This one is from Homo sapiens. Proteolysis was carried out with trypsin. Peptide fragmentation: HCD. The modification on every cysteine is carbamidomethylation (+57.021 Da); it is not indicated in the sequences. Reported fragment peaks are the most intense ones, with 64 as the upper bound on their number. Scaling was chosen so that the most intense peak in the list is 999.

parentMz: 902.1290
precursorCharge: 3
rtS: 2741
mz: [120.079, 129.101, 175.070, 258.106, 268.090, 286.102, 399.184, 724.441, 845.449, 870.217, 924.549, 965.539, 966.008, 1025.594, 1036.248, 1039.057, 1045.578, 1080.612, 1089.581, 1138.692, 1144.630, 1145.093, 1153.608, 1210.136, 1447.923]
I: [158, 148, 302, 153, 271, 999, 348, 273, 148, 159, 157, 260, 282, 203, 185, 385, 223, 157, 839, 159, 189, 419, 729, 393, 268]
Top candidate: (ac)-DQLQTFSEEHPVLLTEAPLNPRK 90%
PTMs: acetylation on the N-terminus
Chemical formula: C120H190N32O39
Protein match: Alpha-centractin (ACTR1A, P61163)
Organism: Homo sapiens
Residues the ladder does not order: D1-Q2, S7-L14, T15-A17, P18-K23
Explained peaks:
724.441: y6+
1025.594: y9+ +TEA
965.539: y17++
1039.057: y18++ +F
1089.581: y19++ +T
1153.608: y20++ +Q
1210.136: y21++ +L
286.102: b2+ +(ac)-DQ
399.184: b3+ +L
129.101: y1-H2O+
1145.093: y20-NH3++
268.090: b2-H2O+
258.106: a2+
120.079: F immonium